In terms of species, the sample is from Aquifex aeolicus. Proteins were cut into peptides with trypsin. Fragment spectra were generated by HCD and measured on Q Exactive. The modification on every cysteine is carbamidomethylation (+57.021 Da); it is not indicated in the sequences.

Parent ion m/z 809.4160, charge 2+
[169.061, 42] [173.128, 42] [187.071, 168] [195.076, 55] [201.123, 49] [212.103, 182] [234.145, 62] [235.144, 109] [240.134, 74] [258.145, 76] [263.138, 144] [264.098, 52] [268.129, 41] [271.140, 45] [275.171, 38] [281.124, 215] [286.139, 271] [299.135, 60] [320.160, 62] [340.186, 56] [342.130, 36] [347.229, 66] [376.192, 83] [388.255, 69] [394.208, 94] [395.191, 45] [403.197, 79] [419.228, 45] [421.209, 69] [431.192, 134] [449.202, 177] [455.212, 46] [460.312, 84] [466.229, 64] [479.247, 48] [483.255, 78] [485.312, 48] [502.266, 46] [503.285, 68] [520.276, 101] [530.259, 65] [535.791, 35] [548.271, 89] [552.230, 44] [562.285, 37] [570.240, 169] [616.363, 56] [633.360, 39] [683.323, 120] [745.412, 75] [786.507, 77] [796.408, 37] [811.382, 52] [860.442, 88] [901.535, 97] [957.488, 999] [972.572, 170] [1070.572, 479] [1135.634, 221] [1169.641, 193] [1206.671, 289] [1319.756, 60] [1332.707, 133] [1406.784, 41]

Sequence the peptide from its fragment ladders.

The 2+ precursor ion, m/z 809.4160, has neutral mass 1616.817 Da.

From the C-terminus, the y series, with water plus one proton (19.018) as its origin:
y2 275.171: +256.153 = a gap (could be K + Q, in either order)
y3 388.255: +113.084 = L/I
y4 503.285: +115.030 = D
y5 616.363: +113.078 = L/I
y6 745.412: +129.049 = E
y7 860.442: +115.030 = D
y8 957.488: +97.046 = P
y9 1070.572: +113.084 = L/I
y10 1169.641: +99.069 = V
y11 1332.707: +163.066 = Y
Step from the last y ion to MH+: 285.12 = an unassigned stretch

b series from the N-terminal end, starting value H+ (1.007):
b? 187.071: +186.064 = a gap (could be W, or A + D, or E + G, in either order)
b? 286.139: +99.068 = V
b? 449.202: +163.063 = Y
b? 548.271: +99.069 = V

So far the sequence reads {186.064}VYVLPDELDL{256.153}, with masses in place of the unread parts. I and L are not distinguished.

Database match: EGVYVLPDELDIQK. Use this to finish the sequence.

- EG: calculated 186.064, observed 186.064
- QK: calculated 256.154, observed 256.153
Its calculated mass is 1616.830 Da, and the precursor gives 1616.817.

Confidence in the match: strong, 90%
Ions assigned: 169.061 b2-H2O, 187.071 b2, 235.144 int. VY-CO, 258.145 a3, 263.138 int. VY, 268.129 b3-H2O, 275.171 y2, 286.139 b3, 320.160 int. GVY, 342.130 int. PDE, 388.255 y3, 419.228 int. GVYV, 421.209 a4, 431.192 b4-H2O, 449.202 b4, 455.212 int. LPDE, 479.247 y8(2+), 503.285 y4, 520.276 a5, 530.259 b5-H2O, 535.791 y9(2+), 548.271 b5, 570.240 int. PDELD, 616.363 y5, 683.323 int. PDELDI, 745.412 y6, 860.442 y7, 957.488 y8, 1070.572 y9, 1169.641 y10, 1332.707 y11